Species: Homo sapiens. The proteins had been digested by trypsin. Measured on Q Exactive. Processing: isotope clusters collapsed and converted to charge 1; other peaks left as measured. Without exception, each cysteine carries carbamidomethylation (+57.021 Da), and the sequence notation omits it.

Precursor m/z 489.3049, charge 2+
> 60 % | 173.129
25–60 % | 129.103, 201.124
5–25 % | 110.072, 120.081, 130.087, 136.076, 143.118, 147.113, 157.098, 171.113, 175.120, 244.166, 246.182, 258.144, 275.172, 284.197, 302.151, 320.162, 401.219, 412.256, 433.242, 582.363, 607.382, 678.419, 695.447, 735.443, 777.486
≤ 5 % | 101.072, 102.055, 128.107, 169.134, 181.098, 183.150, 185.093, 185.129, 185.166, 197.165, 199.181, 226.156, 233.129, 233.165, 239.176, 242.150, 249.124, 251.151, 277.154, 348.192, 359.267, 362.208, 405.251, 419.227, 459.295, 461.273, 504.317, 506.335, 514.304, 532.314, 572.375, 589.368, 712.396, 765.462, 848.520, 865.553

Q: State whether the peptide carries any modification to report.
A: No, none to report.

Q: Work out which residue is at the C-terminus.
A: Lysine (K)

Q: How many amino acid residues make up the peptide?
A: Residues: 9.

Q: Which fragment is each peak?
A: 120.081 imm. F, 129.103 y1-H2O, 130.087 y1-NH3, 143.118 int(VA-CO), 147.113 y1, 171.113 int(VA), 173.129 a2, 201.124 b2, 246.182 y2, 249.124 int(TF), 284.197 int(LVA), 302.151 int(ATF-H2O), 320.162 int(ATF), 359.267 y3, 362.208 int(TFI), 419.227 int(VATF), 433.242 int(ATFI), 461.273 int(TFIV), 506.335 y4, 589.368 y5-H2O, 607.382 y5, 678.419 y6, 777.486 y7

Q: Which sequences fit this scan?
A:
1) SLVATFIVK, probability 0.99

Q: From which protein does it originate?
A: Sister chromatid cohesion protein PDS5 homolog B (PDS5B, Q9NTI5), residues 787 to 795.

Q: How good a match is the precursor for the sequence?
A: m/z calculated: 489.3051. Resulting error: -0.5 ppm.

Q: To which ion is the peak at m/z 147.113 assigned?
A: m/z 147.113 = y1; the last residue (K), charge 1+.